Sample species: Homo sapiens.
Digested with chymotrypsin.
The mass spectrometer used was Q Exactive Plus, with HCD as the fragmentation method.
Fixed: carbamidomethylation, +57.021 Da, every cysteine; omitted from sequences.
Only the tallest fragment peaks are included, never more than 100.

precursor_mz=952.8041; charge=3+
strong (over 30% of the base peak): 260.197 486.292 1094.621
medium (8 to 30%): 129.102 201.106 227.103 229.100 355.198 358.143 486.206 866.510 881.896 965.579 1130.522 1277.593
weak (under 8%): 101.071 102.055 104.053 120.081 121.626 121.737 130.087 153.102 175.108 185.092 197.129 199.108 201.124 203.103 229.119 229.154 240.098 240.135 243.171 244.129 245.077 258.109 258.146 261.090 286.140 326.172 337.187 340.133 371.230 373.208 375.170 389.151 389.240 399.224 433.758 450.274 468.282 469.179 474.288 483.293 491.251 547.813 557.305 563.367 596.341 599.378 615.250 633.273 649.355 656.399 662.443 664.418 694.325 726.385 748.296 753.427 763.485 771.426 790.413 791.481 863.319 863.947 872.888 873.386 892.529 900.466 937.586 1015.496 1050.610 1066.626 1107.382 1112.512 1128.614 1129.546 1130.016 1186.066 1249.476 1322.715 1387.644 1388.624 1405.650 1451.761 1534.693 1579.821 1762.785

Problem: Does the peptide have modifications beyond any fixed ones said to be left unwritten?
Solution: No.

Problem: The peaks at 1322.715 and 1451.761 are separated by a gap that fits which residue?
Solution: The separation is 129.046, consistent with glutamate (E) at residue mass 129.043.

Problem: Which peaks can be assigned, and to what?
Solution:
486.292 → y4
1094.621 → b10
260.197 → y2
355.198 → int. PEK
965.579 → b9
227.103 → int. EP
358.143 → int. EPM
866.510 → b8
1277.593 → y11
1130.522 → y10
229.100 → int. PM
881.896 → y15²⁺
201.106 → int. PM-CO
656.399 → y6
240.135 → int. EK-H2O
1015.496 → y9
1451.761 → b13
1322.715 → b12
1066.626 → a10
753.427 → b7
102.055 → Imm-E
120.081 → Imm-F
468.282 → y4-H2O
203.103 → b2
286.140 → b3-H2O
389.240 → y3
199.108 → int. TP
771.426 → y7
1534.693 → y13
185.092 → b2-H2O
1388.624 → y12-NH3
547.813 → b10²⁺
261.090 → int. ME
1405.650 → y12
748.296 → int. PMEQFD
900.466 → y8
340.133 → int. EPM-H2O
240.098 → int. EQ-H2O
596.341 → b11²⁺
937.586 → a9
258.109 → int. EQ
1762.785 → y15
175.108 → a2
483.293 → b9²⁺
599.378 → y5
326.172 → int. VEP
243.171 → y2-NH3
371.230 → y3-H2O
258.146 → int. EK
201.124 → int. VE-CO
557.305 → b5
633.273 → int. PMEQF
873.386 → y15-NH3²⁺
1579.821 → b14
726.385 → b13²⁺
433.758 → b8²⁺
101.071 → Imm-Q
337.187 → int. PEK-H2O
1186.066 → b21²⁺
563.367 → int. PRPVI
229.119 → int. VE
389.151 → int. MEQ
1112.512 → y10-H2O
863.947 → b15²⁺
104.053 → Imm-M
245.077 → int. DE
694.325 → y12-H2O²⁺
872.888 → y15-H2O²⁺
1387.644 → y12-H2O
474.288 → b9-H2O²⁺
790.413 → b14²⁺
197.129 → int. PV

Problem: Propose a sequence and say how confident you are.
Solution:
1. TTTPRPVIVEPMEQFDDEDGLPEKL	0.99

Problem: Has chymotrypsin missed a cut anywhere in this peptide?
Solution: The peptide has 1, after F15.

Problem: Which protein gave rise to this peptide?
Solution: Paraspeckle component 1 (PSPC1, Q8WXF1), residues 224 to 248.

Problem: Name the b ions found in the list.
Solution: b2, b5, b7, b8, b9, b10, b11, b12, b13, b14, b15 and b21.

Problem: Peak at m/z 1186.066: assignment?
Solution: Ion: b21²⁺. m/z: 1186.066. Corresponds to the first 21 residues (TTTPRPVIVEPMEQFDDEDGL), charge 2+.